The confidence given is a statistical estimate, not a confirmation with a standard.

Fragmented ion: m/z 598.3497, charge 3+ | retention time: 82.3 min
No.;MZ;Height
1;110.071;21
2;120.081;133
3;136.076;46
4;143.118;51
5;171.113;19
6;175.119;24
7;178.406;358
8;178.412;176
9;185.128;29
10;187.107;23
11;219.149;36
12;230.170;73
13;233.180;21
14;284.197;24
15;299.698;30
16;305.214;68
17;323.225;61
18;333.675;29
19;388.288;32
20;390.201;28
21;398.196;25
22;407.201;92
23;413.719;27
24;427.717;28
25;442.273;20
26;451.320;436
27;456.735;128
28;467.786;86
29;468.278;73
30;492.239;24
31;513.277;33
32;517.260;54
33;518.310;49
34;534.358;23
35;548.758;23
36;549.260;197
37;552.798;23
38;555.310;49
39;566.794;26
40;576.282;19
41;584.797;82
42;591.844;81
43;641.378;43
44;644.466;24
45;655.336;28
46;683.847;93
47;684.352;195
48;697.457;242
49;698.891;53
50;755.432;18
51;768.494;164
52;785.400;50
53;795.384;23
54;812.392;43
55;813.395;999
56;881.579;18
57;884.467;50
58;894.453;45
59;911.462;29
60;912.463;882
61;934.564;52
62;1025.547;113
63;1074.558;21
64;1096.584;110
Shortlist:
1. [+304.2071]-YSEEVLAVFK[+304.2071], probability 0.99
Chemical formula: C72[13C]14H135N13[15N]4O23
Calculated mass: 1792.0268 Da
Share of listed intensity explained: 62%
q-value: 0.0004
Protein match: THO complex subunit 1 (THOC1, Q96FV9)
Taxon: Homo sapiens
Precursor neutral mass: 1792.027 Da
Fragment ions: imm F at 120.081; imm Y at 136.076; AV-CO internal at 143.118; AV internal at 171.113; LA internal at 185.128; VLA internal at 284.197; y2 2+ at 299.698; tag ion at 305.214; y1 at 451.320; b1 at 468.278; b2 at 555.310; b3 at 684.352; y3 at 697.457; y4 at 768.494; a4 at 785.400; b4-H2O at 795.384; b4 at 813.395; y5 at 881.579; a5 at 884.467; b5-H2O at 894.453; b5 at 912.463; b6 at 1025.547; b7 at 1096.584

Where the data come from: Species: Homo sapiens. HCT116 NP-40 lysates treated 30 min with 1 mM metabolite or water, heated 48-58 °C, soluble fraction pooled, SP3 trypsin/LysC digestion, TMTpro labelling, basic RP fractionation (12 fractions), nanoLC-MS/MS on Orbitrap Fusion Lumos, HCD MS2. Experimental condition: strain: HCT116; material: cell lysate; extract: soluble fraction after 48-58 °C heat gradient; multiplexed treatments: water control, O-acetyl-ADP-ribose, ADP-ribose, nicotinamide, NAD, AMP (1 mM each). Digestion of the proteins employed trypsin. Instrument and fragmentation method: Orbitrap Fusion Lumos, HCD.